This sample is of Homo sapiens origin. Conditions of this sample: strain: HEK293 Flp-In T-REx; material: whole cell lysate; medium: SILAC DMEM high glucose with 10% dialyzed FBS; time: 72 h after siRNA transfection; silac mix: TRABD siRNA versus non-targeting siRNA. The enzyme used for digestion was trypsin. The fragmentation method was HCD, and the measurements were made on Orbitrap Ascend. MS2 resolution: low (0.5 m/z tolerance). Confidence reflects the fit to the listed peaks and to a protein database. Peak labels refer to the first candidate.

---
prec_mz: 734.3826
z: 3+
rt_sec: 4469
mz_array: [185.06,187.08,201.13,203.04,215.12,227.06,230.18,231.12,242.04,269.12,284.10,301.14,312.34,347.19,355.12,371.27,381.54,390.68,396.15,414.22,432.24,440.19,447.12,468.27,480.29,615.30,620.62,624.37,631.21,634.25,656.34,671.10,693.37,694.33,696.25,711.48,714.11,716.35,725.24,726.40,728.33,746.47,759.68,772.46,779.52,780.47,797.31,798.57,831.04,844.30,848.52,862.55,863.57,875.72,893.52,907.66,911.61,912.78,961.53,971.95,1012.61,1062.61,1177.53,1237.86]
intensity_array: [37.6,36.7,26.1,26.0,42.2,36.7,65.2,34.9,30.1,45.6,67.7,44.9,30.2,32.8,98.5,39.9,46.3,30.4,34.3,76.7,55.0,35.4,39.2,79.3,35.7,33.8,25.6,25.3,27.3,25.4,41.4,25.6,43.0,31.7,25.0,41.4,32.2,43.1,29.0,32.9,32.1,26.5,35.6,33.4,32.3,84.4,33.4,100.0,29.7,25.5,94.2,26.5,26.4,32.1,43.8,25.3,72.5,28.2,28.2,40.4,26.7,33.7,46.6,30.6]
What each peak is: 269.12 [y2 +NK[Label:13C(6)15N(2)]], 432.24 [y3 +Y], 634.25 [y5 +MA], 848.52 [y7 +DV], 961.53 [y8 +L], 1062.61 [y9 +T], 1177.53 [y10 +D], 301.14 [b2 +HY], 414.22 [b3 +L], 624.37 [b5 +PL], 711.48 [b6 +S], 798.57 [b7 +S], 911.61 [b8 +I], 620.62 [b11++ +LDT], 912.78 [b8 isotope]
Candidate sequences:
1. HYLPLSSILDTLDVMAYNK[Label:13C(6)15N(2)]	0.99
Formula: C94[13C]6H157N21[15N]2O30S
Theoretical neutral mass: 2200.1329 Da
Mass error: -3.2 ppm
Share of listed intensity explained: 29%
Cleavages seen: 13 of 18
From protein: Beta-hexosaminidase subunit alpha (HEXA, P06865)
Position in protein: 179-197
Order not fixed by the main ion series: H1-Y2, P4-L5, D13-V14, M15-A16, N18-K19